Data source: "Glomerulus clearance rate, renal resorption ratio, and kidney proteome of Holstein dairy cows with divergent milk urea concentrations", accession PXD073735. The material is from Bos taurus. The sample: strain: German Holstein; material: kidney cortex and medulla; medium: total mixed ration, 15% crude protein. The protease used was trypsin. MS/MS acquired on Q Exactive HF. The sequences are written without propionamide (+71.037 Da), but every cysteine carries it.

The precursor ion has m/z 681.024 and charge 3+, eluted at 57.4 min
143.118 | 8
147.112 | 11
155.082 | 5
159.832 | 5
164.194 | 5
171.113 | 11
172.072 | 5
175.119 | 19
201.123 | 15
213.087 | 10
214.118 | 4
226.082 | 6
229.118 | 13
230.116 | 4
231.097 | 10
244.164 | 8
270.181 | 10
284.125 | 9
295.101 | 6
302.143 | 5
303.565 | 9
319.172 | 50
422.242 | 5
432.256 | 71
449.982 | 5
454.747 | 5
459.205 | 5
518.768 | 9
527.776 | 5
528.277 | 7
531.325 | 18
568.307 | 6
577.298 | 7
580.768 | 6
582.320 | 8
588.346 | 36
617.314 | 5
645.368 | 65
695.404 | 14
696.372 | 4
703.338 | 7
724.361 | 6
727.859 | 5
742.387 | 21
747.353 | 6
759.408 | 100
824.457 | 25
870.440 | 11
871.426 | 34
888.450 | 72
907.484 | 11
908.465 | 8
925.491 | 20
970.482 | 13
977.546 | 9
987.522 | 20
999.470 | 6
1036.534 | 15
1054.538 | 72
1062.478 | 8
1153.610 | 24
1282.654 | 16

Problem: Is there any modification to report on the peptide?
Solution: Negative.

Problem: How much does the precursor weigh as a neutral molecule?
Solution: Using (m/z − 1.00728) × 3, the mass is 2040.050 Da.

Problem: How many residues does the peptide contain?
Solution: Residues: 20.

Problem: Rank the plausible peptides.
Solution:
- KIGPEGLETEVENGGVLGSR (firm, 99%)

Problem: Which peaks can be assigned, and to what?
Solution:
175.119: y1 +R
319.172: y3 +GS
432.256: y4 +L
531.325: y5 +V
588.346: y6 +G
645.368: y7 +G
759.408: y8 +N
888.450: y9 +E
987.522: y10 +V
582.320: b6
695.404: b7 +L
824.457: b8 +E
925.491: b9 +T
1054.538: b10 +E
527.776: b10^2
1153.610: b11 +V
1282.654: b12 +E
302.143: y3-NH3
742.387: y8-NH3
870.440: y9-H2O
871.426: y9-NH3
970.482: y10-NH3
907.484: b9-H2O
908.465: b9-NH3
1036.534: b10-H2O
518.768: b10-H2O^2
568.307: b11-H2O^2
747.353: b15-NH3^2
143.118: IG-CO internal
155.082: GP internal
171.113: IG internal
172.072: NG internal
201.123: EV-CO internal
213.087: ET-H2O internal
214.118: GGV internal
229.118: EV internal
231.097: ET internal
270.181: GVL internal
284.125: GPE internal
459.205: ETEV internal
528.277: b10^2 13C

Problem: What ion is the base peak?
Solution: m/z: 759.408 | Ion: y8 | Description: the last 8 residues (NGGVLGSR), charge 1+